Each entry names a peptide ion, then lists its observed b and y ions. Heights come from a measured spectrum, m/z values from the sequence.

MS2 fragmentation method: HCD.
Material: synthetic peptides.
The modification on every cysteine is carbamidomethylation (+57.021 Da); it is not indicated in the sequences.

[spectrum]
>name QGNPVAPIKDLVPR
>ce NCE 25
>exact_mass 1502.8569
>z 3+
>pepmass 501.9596
186.087; 10 [b2]
272.172; 10 [y2]
300.130; 10 [b3]
364.227; 10 [y6++]
371.240; 10 [y3]
469.295; 50 [y8++]
484.324; 10 [y4]
504.814; 64 [y9++]
554.348; 19 [y10++]
599.351; 21 [y5]
602.874; 100 [y11++]
659.896; 19 [y12++]
688.406; 17 [y13++]
727.446; 7 [y6]
937.583; 10 [y8]
1008.620; 2 [y9]

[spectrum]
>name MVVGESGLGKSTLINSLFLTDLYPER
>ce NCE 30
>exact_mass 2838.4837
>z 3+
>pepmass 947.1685
175.119; 19 [y1]
231.116; 53 [b2]
304.162; 2 [y2]
330.185; 10 [b3]
387.206; 2 [b4]
401.214; 78 [y3]
516.249; 3 [b5]
564.278; 48 [y4]
603.281; 3 [b6]
630.337; 4 [b13++]
677.362; 51 [y5]
686.879; 3 [b14++]
743.900; 7 [b15++]
773.386; 17 [b8]
787.416; 14 [b16++]
792.389; 48 [y6]
893.436; 87 [y7]
958.503; 3 [b10]
1006.520; 75 [y8]
1045.535; 3 [b11]
1146.582; 10 [b12]
1153.589; 100 [y9]
1162.628; 8 [y21++]
1255.661; 9 [y23++]
1259.666; 17 [b13]
1266.673; 14 [y10]
1353.705; 9 [y11]
1354.729; 9 [y25++]
1372.750; 9 [b14]
1467.748; 18 [y12]
1580.832; 3 [y13]

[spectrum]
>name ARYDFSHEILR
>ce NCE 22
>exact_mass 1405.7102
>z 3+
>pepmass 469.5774
175.119; 11 [y1]
334.198; 56 [y5++]
377.714; 11 [y6++]
401.287; 33 [y3]
439.201; 44 [b7++]
451.248; 78 [y7++]
503.723; 56 [b8++]
506.236; 56 [b4]
530.330; 100 [y4]
560.265; 11 [b9++]
590.293; 11 [y9++]
653.304; 22 [b5]
667.389; 22 [y5]
740.336; 56 [b6]

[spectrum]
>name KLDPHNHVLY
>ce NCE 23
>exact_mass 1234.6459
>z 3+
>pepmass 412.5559
182.081; 30 [y1]
295.165; 20 [y2]
296.166; 3 [b5++]
357.213; 56 [b3]
391.701; 3 [y6++]
421.717; 21 [b7++]
440.227; 100 [y7++]
471.251; 39 [b8++]
527.793; 27 [b9++]
554.283; 3 [y9++]
645.336; 2 [y5]
842.427; 2 [b7]

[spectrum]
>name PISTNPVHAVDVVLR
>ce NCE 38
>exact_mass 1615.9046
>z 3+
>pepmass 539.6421
175.119; 31 [y1]
211.144; 20 [b2]
288.203; 6 [y2]
298.176; 8 [b3]
387.271; 6 [y3]
399.224; 3 [b4]
423.727; 3 [b8++]
454.769; 54 [y8++]
486.340; 56 [y4]
504.303; 6 [y9++]
513.267; 24 [b5]
552.830; 20 [y10++]
566.293; 2 [b11++]
601.367; 27 [y5]
609.851; 5 [y11++]
610.320; 3 [b6]
700.435; 42 [y6]
703.891; 9 [y13++]
709.388; 4 [b7]
760.433; 2 [y14++]
771.472; 91 [y7]
908.531; 100 [y8]
1007.600; 16 [y9]
1104.652; 33 [y10]
1218.695; 3 [y11]

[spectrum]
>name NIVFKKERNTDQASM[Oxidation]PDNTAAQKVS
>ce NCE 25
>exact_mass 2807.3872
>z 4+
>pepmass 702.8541
106.050; 9 [y1]
205.118; 9 [y2]
228.134; 22 [b2]
266.658; 1 [y5++]
302.177; 4 [y6++]
327.203; 9 [b3]
333.213; 18 [y3]
352.701; 3 [y7++]
409.722; 2 [y8++]
449.246; 3 [b11+++]
461.272; 10 [y4]
474.271; 2 [b4]
491.932; 2 [b12+++]
515.611; 2 [b13+++]
515.762; 44 [y10++]
532.309; 40 [y5]
544.622; 9 [b14+++]
589.280; 2 [y11++]
593.633; 17 [b15+++]
603.346; 42 [y6]
664.327; 22 [b17+++]
673.365; 10 [b11++]
702.341; 48 [b18+++]
704.394; 19 [y7]
736.023; 51 [b19+++]
736.350; 50 [y20+++]
737.394; 8 [b12++]
759.702; 6 [b20+++]
772.913; 22 [b13++]
783.381; 6 [b21+++]
816.429; 26 [b14++]
818.437; 20 [y8]
826.068; 5 [b22+++]
861.094; 1 [y23+++]
868.766; 7 [b23+++]
889.946; 100 [b15++]
901.789; 10 [b24+++]
933.464; 3 [y9]
995.986; 14 [b17++]
1030.516; 27 [y10]
1053.008; 8 [b18++]
1103.531; 2 [b19++]
1104.021; 4 [y20++]
1139.050; 3 [b20++]
1174.569; 4 [b21++]
1238.598; 4 [b22++]
1345.722; 1 [b11]